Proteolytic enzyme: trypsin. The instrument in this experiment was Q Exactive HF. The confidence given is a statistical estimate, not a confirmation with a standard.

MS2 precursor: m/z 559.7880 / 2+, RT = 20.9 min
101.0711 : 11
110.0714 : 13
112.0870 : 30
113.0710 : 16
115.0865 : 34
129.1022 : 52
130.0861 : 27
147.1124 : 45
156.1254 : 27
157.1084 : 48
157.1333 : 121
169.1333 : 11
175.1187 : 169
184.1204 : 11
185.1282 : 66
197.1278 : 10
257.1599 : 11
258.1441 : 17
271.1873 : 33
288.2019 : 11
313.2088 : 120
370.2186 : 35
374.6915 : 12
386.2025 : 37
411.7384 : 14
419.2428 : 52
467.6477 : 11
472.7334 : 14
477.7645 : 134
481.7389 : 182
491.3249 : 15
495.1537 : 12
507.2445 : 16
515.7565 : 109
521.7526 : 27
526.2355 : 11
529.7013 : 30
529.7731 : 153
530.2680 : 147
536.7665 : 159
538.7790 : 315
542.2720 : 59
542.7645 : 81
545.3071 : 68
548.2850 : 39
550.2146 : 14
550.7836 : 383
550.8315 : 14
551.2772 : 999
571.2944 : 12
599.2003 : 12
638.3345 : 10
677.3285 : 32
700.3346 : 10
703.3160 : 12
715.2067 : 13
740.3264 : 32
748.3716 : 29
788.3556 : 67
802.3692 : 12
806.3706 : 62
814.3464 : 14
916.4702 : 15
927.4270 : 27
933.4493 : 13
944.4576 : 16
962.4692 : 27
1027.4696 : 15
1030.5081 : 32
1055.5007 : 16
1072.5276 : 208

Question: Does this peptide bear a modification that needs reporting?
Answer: The answer is no.

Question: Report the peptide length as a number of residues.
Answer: 8 residues in total.

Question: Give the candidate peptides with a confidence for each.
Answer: RREEEMIR (99%)

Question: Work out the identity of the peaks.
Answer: [(551.2772, "precursor-NH3(2+)"), (550.7836, "precursor-H2O(2+)"), (481.7389, "y7(2+)"), (175.1187, "y1"), (313.2088, "b2"), (788.3556, "y6-H2O"), (806.3706, "y6"), (419.2428, "y3"), (157.1084, "y1-H2O"), (548.2850, "y4"), (677.3285, "y5"), (112.0870, "imm(R-NH3)"), (927.4270, "b7-NH3"), (962.4692, "y7"), (944.4576, "b7"), (916.4702, "a7"), (814.3464, "b6-NH3"), (472.7334, "b7(2+)"), (571.2944, "b4"), (288.2019, "y2"), (700.3346, "b5")]

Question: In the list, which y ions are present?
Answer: y1, y2, y3, y4, y5, y6 and y7.

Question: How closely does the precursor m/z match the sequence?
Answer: The error is -4.3 ppm, given a calculated m/z of 559.7904.

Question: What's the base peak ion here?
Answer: m/z 551.2772 corresponds to precursor-NH3(2+), i.e. the whole peptide after loss of ammonia.

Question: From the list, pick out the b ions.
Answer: b2, b4, b5 and b7.